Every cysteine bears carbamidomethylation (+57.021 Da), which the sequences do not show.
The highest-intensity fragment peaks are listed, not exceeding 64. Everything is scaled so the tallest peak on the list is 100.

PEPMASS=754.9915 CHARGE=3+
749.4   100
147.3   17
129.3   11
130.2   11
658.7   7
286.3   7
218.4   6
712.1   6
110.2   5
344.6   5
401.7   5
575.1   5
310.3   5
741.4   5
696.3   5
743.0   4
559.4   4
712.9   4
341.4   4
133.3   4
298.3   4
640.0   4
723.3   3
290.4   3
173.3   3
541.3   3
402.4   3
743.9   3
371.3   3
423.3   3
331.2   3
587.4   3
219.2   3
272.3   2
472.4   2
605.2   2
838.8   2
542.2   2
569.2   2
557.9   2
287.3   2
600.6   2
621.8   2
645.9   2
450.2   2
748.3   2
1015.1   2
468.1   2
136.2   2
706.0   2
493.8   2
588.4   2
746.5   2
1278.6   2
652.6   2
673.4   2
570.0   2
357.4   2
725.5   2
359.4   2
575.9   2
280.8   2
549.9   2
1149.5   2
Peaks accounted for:
  147.3 y1 +K
  218.4 y2 +A
  575.1 y10^2
  696.3 y12^2 +LE
  838.8 y15^2 +GDL
  290.4 b2 +EC
  587.4 b4 +CH
  557.9 b9^2
  129.3 y1-H2O
  272.3 b2-H2O
  741.4 b6-H2O
  110.2 H immonium
Peptide call: ECCHGDLLECADDRAELAK with an M+1 precursor (uncertain, 45%); ECCHGDLLECADDR(cit)AELAK (outside chance, 10%)
Either deamidation, or the instrument picked a heavier isotope.
Measured neutral mass: 2261.953 Da (M+1 peak)

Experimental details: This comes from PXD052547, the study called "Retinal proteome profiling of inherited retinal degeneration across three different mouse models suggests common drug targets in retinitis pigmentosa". The sample was prepared from Mus musculus. Recorded for this sample: material: retina; genotype: RhoP23H/WT heterozygous; health: retinitis pigmentosa model (autosomal dominant). Protease for the digest: trypsin. Mass spectrometer Orbitrap Fusion Lumos, fragmentation HCD. Fragment masses are of low resolution, good to about 0.5 m/z.